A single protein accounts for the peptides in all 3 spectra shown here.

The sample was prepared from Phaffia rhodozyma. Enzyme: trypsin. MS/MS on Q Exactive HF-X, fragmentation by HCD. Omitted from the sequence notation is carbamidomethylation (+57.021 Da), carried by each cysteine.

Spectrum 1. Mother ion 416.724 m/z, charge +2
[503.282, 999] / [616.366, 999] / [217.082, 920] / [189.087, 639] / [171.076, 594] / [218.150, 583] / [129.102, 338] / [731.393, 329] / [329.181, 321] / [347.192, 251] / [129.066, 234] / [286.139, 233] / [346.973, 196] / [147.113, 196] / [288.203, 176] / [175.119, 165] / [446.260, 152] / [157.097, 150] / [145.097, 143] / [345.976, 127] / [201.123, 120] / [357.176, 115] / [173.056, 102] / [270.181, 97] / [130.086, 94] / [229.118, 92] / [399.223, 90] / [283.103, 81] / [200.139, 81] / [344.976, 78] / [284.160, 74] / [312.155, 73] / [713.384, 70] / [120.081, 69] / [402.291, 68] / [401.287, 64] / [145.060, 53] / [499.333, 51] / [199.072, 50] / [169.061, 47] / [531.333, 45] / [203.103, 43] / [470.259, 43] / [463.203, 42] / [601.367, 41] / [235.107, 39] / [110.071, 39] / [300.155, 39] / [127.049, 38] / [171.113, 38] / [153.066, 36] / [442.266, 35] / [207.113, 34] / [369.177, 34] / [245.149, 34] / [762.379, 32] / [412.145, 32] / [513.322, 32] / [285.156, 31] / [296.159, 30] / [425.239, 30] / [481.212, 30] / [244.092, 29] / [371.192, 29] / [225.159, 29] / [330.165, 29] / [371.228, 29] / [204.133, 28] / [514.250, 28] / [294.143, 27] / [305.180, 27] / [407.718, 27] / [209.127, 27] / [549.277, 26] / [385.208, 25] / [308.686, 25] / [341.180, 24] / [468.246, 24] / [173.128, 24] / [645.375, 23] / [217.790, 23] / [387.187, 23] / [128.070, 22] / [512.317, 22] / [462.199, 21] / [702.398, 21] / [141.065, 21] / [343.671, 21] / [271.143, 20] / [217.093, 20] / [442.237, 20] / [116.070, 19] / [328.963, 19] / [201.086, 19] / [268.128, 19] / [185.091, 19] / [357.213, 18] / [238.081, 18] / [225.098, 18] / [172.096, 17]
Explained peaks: {"147.113": "y1+ +K", "218.150": "y2+ +A", "347.192": "y3+ +E", "446.260": "y4+ +V", "503.282": "y5+ +G", "616.366": "y6+ +L", "308.686": "y6++", "731.393": "y7+ +D", "217.082": "b2+ +TD", "330.165": "b3+ +L", "387.187": "b4+ +G", "129.102": "y1-H2O+", "130.086": "y1-NH3+", "200.139": "y2-H2O+", "201.123": "y2-NH3+", "329.181": "y3-H2O+", "713.384": "y7-H2O+", "199.072": "b2-H2O+", "312.155": "b3-H2O+", "369.177": "b4-H2O+", "468.246": "b5-H2O+", "189.087": "a2+", "407.718": "prec-H2O++", "157.097": "internal GV", "171.113": "internal LG", "201.086": "internal EA", "229.118": "internal DL", "270.181": "internal LGV", "286.139": "internal DLG", "300.155": "internal VEA", "357.176": "internal GVEA", "385.208": "internal DLGV", "399.223": "internal LGVE"}
Rank 1: TDLGVEAK (0.99)

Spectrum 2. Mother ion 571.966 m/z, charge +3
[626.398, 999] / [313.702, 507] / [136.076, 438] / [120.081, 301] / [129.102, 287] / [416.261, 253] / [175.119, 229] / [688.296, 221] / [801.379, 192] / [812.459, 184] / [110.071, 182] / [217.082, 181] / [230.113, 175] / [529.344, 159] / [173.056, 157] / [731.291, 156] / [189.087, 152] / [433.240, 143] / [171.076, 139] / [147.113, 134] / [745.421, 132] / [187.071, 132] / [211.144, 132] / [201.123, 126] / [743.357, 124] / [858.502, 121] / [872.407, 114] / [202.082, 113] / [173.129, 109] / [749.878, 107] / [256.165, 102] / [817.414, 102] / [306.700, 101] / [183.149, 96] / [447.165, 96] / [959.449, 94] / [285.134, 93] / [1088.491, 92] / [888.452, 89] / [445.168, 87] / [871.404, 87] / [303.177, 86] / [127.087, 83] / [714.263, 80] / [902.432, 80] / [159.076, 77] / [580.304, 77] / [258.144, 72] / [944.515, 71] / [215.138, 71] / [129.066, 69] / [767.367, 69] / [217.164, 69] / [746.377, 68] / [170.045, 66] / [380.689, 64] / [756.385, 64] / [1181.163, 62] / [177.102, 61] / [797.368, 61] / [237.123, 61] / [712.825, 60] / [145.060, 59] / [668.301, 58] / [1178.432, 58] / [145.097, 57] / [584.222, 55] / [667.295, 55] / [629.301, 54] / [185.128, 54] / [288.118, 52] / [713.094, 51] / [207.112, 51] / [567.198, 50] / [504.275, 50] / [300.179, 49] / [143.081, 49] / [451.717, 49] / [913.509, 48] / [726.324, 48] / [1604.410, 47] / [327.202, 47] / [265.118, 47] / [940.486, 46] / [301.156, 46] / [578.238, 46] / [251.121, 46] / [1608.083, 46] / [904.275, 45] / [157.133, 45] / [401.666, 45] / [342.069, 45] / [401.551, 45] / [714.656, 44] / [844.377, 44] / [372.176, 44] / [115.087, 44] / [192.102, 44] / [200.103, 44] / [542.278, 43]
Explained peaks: {"175.119": "y1+ +R", "303.177": "y2+ +Q", "416.261": "y3+ +I", "529.344": "y4+ +L", "626.398": "y5+ +P", "313.702": "y5++", "812.459": "y7+ +GE", "913.509": "y8+ +T", "688.296": "b6+", "801.379": "b7+ +L", "902.432": "b8+ +T", "451.717": "b8++", "959.449": "b9+ +G", "1088.491": "b10+ +E", "288.118": "internal TGE"}
Rank 1: KPMTDDLTGEPLIQR (0.99)

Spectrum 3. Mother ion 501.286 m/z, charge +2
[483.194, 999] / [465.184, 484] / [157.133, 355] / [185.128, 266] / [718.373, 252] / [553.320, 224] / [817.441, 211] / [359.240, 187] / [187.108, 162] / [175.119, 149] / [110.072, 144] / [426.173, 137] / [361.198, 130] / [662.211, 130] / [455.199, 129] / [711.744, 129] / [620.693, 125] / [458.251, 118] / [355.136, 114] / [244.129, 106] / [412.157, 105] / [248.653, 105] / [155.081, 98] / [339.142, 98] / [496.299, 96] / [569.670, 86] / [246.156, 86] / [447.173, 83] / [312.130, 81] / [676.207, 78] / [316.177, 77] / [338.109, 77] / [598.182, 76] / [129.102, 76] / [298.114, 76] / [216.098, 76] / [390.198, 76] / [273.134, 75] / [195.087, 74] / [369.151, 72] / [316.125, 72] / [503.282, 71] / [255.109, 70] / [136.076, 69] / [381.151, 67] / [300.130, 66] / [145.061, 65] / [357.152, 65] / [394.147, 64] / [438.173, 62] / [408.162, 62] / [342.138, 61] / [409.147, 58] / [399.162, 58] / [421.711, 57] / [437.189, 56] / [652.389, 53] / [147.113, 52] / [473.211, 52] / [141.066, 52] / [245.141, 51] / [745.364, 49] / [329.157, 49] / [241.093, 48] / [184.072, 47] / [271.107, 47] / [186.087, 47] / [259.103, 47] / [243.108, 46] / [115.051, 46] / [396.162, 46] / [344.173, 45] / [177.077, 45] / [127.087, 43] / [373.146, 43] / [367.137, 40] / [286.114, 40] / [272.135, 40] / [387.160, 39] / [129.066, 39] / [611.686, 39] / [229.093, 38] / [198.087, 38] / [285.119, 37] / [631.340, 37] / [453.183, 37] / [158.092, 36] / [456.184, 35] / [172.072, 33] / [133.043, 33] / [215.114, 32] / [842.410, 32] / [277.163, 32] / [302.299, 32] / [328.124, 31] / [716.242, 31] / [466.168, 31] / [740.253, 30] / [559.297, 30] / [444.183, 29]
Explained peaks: {"147.113": "y1+ +K", "390.198": "y3+ +NE", "503.282": "y4+ +L", "631.340": "y5+ +Q", "316.177": "y5++", "718.373": "y6+ +S", "817.441": "y7+ +V", "185.128": "b2+ +AL", "129.102": "y1-H2O+", "157.133": "a2+"}
Rank 1: ALVSQLNEK (0.99)

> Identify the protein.
Adenylate kinase (ADK1, A0A0F7SFP0).

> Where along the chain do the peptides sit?
ALVSQLNEK (10-18), TDLGVEAK (89-96), KPMTDDLTGEPLIQR (193-207).

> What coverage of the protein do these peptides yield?
12%, that is 32 of 263 residues.